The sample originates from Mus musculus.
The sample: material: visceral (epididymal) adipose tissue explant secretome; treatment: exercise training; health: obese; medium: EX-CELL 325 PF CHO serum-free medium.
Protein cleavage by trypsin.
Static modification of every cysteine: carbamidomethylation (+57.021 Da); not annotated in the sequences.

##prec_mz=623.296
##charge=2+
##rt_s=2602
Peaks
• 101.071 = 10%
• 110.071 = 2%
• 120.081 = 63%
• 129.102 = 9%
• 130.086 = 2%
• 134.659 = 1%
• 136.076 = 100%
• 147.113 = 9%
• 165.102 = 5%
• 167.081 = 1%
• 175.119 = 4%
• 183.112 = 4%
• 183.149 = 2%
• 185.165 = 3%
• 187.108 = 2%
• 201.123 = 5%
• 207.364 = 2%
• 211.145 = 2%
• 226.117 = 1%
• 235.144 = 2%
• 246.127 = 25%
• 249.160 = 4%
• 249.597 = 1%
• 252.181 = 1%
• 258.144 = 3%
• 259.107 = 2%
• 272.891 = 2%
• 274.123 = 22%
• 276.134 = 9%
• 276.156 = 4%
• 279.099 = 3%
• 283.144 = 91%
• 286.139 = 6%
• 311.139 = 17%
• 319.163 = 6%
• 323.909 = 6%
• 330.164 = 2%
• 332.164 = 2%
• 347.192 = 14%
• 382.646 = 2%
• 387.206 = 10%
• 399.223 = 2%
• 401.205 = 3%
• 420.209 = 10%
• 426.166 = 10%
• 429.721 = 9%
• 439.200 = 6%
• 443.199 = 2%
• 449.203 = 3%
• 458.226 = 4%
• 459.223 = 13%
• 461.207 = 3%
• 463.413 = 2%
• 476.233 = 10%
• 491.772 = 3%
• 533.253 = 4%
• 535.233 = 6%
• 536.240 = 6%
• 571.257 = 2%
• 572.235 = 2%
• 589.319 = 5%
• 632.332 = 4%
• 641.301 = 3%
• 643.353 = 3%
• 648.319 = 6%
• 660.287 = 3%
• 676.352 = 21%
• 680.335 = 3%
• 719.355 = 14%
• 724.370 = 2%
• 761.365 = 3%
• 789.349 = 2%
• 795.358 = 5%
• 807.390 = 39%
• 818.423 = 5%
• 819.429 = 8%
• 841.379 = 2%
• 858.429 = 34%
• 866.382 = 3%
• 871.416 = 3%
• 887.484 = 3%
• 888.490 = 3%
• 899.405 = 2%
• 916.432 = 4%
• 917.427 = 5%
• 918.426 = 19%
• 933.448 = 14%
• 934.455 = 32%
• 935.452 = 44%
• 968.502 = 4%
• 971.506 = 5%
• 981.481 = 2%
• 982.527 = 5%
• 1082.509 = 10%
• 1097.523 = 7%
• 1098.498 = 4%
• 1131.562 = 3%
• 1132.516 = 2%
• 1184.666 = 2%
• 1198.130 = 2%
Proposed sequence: YFQMSLEAEK [0.99]
Elemental formula: C56H84N12O18S
Bond coverage: 9 of 9
Residues whose order the peaks leave open: none
Peaks accounted for: y1 at 147.113 | y2 at 276.156 | y3 at 347.192 | y4 at 476.233 | y5 at 589.319 | y6 at 676.352 | y7 at 807.390 | y8 at 935.452 | y9 at 1082.509 | b2 at 311.139 | b3 at 439.200 | b7 at 899.405 | y1-18 at 129.102 | y1-17 at 130.086 | y2-18 at 258.144 | y3-17 at 330.164 | y4-18 at 458.226 | y8-18 at 917.427 | y8-17 at 918.426 | y8-18^2+ at 459.223 | y9-17^2+ at 533.253 | a2 at 283.144 | SL-18 internal at 183.112 | SL internal at 201.123 | FQ internal at 276.134 | MSL internal at 332.164 | SLEA internal at 401.205 | MSLE internal at 461.207 | imm Q at 101.071 | imm F at 120.081 | imm Y at 136.076